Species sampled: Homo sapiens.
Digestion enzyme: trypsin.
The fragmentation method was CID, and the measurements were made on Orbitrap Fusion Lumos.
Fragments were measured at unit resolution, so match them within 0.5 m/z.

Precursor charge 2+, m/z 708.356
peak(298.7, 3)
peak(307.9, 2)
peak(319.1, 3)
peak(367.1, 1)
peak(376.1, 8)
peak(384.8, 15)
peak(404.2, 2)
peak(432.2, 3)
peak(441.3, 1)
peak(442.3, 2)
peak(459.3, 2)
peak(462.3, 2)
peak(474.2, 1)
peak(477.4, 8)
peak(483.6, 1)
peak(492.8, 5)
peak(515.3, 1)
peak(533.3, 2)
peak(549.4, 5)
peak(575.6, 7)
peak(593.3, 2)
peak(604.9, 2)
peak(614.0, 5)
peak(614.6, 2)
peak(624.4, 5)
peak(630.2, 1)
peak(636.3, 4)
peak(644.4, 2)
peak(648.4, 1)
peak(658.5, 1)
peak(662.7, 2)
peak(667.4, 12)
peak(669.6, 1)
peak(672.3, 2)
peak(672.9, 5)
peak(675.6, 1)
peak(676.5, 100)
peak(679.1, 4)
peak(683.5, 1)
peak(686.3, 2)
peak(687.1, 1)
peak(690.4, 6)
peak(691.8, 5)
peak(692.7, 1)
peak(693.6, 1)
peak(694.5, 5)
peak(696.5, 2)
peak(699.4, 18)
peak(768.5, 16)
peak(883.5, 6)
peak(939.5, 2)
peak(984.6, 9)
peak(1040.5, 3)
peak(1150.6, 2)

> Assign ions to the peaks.
477.4 = y2; 768.5 = y5; 384.8 = y5++; 883.5 = y6; 442.3 = y6++; 984.6 = y7; 492.8 = y7++; 549.4 = y8++; 614.0 = y9++; 319.1 = b2; 432.2 = b3; 939.5 = b8; 1040.5 = b9; 694.5 = y4-NH3; 404.2 = a3; 699.4 = prec-H2O++

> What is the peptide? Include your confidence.
[Acetyl]-M[Oxidation]EITDGPHTK[TMT6plex]
Confidence: 99%

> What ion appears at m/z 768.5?
That peak, m/z 768.5, is y5: the last 5 residues (GPHTK), charge 1+.